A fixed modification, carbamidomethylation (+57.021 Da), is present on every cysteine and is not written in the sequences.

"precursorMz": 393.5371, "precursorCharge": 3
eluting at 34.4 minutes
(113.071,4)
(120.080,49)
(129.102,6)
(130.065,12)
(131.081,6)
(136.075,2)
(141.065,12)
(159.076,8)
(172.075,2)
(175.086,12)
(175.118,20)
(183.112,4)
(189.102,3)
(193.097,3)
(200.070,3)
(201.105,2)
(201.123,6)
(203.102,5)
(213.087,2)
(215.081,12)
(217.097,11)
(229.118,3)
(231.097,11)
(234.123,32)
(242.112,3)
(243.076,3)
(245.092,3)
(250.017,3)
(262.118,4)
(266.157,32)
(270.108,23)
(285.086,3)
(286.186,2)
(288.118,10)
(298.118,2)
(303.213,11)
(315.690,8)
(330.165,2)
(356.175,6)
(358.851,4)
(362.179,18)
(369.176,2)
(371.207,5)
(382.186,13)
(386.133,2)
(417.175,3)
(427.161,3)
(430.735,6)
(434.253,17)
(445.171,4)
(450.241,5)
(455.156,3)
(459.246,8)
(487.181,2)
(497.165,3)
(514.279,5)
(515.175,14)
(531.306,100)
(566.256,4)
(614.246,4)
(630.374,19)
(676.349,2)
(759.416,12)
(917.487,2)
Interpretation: NFGTEVPMKR (confidence 0.99)
PTMs: none; Formula: C51H83N15O15S; Calculated mass: 1177.5914 Da; Mass error: -1.6 ppm; Share of listed intensity explained: 71%; Bond coverage: 8 of 9; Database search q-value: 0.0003; Precursor neutral mass: 1177.589 Da; Order not fixed by the main ion series: N1-F2
Marked peaks: y(1) +R at 175.118; y(2) +K at 303.213; y(3) +M at 434.253; y(4) +P at 531.306; y(4)++ at 266.157; y(5) +V at 630.374; y(5)++ at 315.690; y(6) +E at 759.416; y(7)++ +T at 430.735; y(8) +G at 917.487; y(8)++ at 459.246; b(2) +NF at 262.118; y(2)-NH3 at 286.186; y(4)-NH3 at 514.279; y(6)-H2O++ at 371.207; y(8)-H2O++ at 450.241; b(2)-NH3 at 245.092; a(2) at 234.123; internal GT-CO at 131.081; internal GT-H2O at 141.065; internal GT at 159.076; internal EV-CO at 201.123; internal TE-CO at 203.102; internal TE-H2O at 213.087; internal EV at 229.118; internal TE at 231.097; internal GTE-H2O at 270.108; internal GTE at 288.118; internal TEV at 330.165; imm(F) at 120.080

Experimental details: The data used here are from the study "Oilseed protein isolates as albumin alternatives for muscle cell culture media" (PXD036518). Experimental condition: organism: Brassica napus; material: rapeseed protein isolate; extract: alkaline extraction, acid precipitation, soluble at pH 7.2, ultrafiltration 3 kDa. Digestion of the proteins employed trypsin. The fragmentation method was HCD, and the measurements were made on Orbitrap Exploris 480.